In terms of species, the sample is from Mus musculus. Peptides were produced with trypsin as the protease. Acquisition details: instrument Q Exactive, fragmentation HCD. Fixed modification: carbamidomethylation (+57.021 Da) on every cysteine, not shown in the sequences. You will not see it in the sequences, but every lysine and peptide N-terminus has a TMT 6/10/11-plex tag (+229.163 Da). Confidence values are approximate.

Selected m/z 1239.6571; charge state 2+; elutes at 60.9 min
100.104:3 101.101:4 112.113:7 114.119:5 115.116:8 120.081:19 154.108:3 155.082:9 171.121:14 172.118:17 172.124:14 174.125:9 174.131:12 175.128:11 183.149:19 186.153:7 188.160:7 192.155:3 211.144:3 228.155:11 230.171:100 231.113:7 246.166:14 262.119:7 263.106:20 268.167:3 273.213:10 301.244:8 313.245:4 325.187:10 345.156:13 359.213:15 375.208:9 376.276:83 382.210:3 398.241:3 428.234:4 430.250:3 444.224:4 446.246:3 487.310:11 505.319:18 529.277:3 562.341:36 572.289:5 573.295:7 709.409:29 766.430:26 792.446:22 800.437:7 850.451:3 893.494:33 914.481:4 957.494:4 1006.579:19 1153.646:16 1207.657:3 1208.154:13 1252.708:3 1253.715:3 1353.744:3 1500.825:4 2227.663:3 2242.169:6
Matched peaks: -
Call: no reliable match